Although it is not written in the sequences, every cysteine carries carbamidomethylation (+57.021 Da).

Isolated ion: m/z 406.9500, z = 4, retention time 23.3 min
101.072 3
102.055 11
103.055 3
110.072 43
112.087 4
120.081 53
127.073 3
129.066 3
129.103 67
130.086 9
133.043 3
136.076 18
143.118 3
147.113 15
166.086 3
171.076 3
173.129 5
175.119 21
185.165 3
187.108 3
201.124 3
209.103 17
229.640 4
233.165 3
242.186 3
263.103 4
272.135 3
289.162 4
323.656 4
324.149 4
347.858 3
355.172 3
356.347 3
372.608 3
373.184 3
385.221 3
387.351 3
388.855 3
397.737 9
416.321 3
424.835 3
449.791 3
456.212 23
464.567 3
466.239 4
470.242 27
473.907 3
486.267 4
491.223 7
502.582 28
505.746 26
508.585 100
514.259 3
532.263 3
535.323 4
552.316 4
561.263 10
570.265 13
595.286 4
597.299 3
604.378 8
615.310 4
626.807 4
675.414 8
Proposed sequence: TDRLEVCREYQR
Conf.: fairly high, 90%
Molecular formula: C66H109N23O23S | Precursor error: -4.8 ppm | Intensity explained: 45% | Bonds covered: 9 of 11 | Protein: Muscleblind-like protein 1 (MBNL1, Q9NR56) | Organism: Homo sapiens
Peaks accounted for: y1 = 175.12, y3 = 466.24, y4 = 595.29, y6²⁺ = 456.21, y7²⁺ = 505.75, y8²⁺ = 570.27, y9²⁺ = 626.81, y10³⁺ = 470.24, y11³⁺ = 508.59, b3 = 373.18, b4 = 486.27, b5 = 615.31, y8-H2O²⁺ = 561.26, b3-H2O = 355.17, b5-H2O = 597.30, internal DR = 272.14, internal DRL = 385.22, internal DRLE = 514.26, imm(Q) = 101.07, imm(E) = 102.06, imm(R-NH3) = 112.09, imm(C(cam)) = 133.04, imm(Y) = 136.08

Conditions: The sample was obtained from Homo sapiens. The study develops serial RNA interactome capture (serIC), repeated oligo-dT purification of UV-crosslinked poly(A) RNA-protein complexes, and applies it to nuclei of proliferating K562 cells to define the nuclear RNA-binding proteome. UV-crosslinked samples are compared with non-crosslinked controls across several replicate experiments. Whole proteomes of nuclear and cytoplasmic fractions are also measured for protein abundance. Conditions of this sample: strain: K562; material: cytoplasmic fraction; extract: total protein; method: nanoLC-MS/MS Q Exactive Plus, data-dependent. The proteins underwent trypsin digestion. The experiment used HCD for fragmentation.